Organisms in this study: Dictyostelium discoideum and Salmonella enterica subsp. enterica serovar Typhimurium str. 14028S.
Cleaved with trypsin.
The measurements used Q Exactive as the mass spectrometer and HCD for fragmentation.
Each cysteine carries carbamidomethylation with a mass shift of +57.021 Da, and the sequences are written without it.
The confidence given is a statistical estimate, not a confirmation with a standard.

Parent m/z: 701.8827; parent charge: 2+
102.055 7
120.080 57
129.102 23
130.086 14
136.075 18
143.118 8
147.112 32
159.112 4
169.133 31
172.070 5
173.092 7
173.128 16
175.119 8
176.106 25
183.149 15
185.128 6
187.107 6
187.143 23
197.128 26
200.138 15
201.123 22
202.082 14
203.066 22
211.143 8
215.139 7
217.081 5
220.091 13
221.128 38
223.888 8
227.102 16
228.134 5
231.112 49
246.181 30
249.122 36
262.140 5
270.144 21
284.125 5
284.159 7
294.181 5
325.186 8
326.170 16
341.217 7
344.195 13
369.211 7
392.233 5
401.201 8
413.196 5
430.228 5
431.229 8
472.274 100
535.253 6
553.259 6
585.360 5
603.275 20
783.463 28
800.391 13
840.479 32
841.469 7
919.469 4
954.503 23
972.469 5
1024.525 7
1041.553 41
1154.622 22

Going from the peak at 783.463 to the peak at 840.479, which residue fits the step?
That is a gap of 57.016, so it matches glycine (G) (residue mass 57.021).

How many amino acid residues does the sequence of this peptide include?
13 residues long.

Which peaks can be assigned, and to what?
ion	m/z
imm. E	102.055
imm. F	120.080
y1-H2O	129.102
y1-NH3	130.086
y1	147.112
NG internal	172.070
LS-CO internal	173.128
LP-CO internal	183.149
TL-CO internal	187.143
TL-H2O internal	197.128
LS internal	201.123
SN internal	202.082
LP internal	211.143
TL internal	215.139
a2	221.128
PE internal	227.102
b2-H2O	231.112
y2	246.181
b2	249.122
PEV internal	326.170
b3-H2O	344.195
GPTL internal	369.211
y7++	392.233
b4-H2O	431.229
y4	472.274
y5	585.360
b6-NH3	603.275
y7	783.463
b8-H2O	800.391
y8	840.479
y10-NH3	1024.525
y10	1041.553

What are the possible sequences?
FTLSNGPTLPEVK [0.99]